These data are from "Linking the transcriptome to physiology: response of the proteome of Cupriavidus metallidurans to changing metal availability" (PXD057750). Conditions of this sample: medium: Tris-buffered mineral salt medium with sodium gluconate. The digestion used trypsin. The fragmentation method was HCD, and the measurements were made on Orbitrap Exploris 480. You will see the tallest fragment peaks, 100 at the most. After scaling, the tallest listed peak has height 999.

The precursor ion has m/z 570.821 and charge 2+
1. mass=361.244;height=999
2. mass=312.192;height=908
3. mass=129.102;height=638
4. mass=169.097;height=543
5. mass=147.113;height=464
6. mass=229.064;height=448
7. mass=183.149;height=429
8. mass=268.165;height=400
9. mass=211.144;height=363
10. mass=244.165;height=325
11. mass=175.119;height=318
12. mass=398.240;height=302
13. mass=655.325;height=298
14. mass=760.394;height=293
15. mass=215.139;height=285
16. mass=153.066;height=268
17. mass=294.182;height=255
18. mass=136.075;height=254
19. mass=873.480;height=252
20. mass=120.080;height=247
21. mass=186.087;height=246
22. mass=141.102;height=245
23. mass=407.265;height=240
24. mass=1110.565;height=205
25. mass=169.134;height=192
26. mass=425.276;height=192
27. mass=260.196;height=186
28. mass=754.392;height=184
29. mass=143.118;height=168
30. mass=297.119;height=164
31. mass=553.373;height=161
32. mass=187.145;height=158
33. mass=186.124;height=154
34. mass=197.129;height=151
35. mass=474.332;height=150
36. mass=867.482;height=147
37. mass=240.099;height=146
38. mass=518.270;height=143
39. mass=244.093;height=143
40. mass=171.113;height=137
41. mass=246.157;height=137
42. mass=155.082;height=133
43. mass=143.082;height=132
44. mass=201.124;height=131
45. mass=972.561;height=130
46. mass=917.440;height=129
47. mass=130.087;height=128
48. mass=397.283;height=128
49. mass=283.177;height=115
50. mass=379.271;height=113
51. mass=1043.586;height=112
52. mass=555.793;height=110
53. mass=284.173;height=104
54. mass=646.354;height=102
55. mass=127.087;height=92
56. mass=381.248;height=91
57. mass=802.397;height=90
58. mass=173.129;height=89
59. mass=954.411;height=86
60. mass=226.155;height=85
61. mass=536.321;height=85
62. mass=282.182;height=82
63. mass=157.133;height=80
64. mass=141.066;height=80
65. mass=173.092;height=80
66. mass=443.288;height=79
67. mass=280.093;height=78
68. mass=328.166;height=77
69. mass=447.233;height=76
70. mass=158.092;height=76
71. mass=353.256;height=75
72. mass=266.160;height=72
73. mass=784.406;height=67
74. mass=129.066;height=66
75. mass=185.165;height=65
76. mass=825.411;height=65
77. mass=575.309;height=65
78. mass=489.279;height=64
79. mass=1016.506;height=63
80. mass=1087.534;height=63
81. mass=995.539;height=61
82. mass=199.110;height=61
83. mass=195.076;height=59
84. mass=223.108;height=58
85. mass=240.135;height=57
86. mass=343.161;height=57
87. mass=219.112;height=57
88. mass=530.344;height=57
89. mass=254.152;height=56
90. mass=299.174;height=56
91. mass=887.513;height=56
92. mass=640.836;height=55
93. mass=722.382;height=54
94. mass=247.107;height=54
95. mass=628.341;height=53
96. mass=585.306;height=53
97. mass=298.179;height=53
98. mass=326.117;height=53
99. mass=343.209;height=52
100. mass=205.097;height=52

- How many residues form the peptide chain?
  The peptide has 11 residues.

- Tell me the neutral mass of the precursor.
  The value is 1139.627 Da, the product of (m/z − 1.00728) and 2.

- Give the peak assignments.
  a2 = 141.102; y1-17 = 158.092; b2 = 169.097; y1 = 175.119; y2 = 246.157; b3 = 268.165; a4 = 353.256; b4 = 381.248; y5 = 575.309; y6-18 = 628.341; y6 = 646.354; y7 = 760.394; y8 = 873.480; y9 = 972.561; y10 = 1043.586

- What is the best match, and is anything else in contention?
  PAVINAISEAR
How sure: 99%

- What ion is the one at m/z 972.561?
  m/z 972.561 is due to y9, that is, the last 9 residues (VINAISEAR), charge 1+.

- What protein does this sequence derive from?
  Transcription elongation factor GreA (greA, Q1LLA5), residues 42 to 52.

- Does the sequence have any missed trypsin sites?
  There are none.

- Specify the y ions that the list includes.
  y1, y2, y5, y6, y7, y8, y9 and y10.